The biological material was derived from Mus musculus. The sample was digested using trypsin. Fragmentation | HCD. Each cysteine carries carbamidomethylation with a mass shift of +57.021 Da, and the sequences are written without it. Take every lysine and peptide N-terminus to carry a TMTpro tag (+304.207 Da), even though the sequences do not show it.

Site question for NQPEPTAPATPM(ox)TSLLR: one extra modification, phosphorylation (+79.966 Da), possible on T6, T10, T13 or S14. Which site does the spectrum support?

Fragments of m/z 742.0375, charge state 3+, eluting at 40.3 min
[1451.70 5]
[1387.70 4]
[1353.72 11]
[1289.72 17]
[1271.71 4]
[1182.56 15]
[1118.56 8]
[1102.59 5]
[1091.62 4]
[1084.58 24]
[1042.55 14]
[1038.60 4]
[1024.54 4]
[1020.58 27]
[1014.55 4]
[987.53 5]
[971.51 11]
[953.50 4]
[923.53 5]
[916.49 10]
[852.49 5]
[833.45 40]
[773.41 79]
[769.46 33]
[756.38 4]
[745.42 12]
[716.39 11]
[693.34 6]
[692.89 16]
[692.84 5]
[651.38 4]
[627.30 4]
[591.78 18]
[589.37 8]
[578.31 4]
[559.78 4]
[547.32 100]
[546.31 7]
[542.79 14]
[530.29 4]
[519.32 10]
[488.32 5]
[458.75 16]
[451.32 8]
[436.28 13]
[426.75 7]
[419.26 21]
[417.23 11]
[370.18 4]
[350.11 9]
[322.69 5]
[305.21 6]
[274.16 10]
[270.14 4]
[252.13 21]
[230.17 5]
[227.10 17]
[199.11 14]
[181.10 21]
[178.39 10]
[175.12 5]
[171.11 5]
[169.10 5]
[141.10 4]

Assigned site T10: NQPEPTAPAT(ph)PM(ox)TSLLR. The evidence from y7++ at 417.23, y5 at 589.37 and y7 at 833.45 fits T10 and not T13. Looking at y10++ at 591.78, b7 at 1042.55 and y10 at 1182.56, the match is with T10, not with T6. A fit to y7++ at 417.23, y5 at 589.37 and y7 at 833.45 is obtained with T10 and not with S14.

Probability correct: 99%
Peaks accounted for: 141.10 int. AP-CO | 169.10 int. AP | 171.11 int. PT-CO | 175.12 y1 | 181.10 int. PT-H2O | 199.11 int. PT | 227.10 int. PE | 252.13 int. PTA-H2O | 270.14 int. PTA | 305.21 cleaved tag | 350.11 int. PAT(ph) | 417.23 y7++ | 419.26 b1 | 458.75 y8-H3PO4++ | 488.32 y4 | 519.32 a2 | 530.29 b2-NH3 | 542.79 y10-H3PO4++ | 547.32 b2 | 559.78 y10-CH4SO++ | 578.31 y11-H3PO4++ | 589.37 y5 | 591.78 y10++ | 627.30 y11++ | 745.42 a4 | 756.38 b4-NH3 | 769.46 y7-CH4SO | 773.41 b4 | 833.45 y7 | 916.49 y8-H3PO4 | 953.50 b6-H2O | 971.51 b6 | 987.53 y9-H3PO4 | 1014.55 a7 | 1024.54 b7-H2O | 1042.55 b7 | 1084.58 y10-H3PO4 | 1118.56 y10-CH4SO | 1182.56 y10 | 1353.72 y13-H3PO4 | 1387.70 y13-CH4SO | 1451.70 y13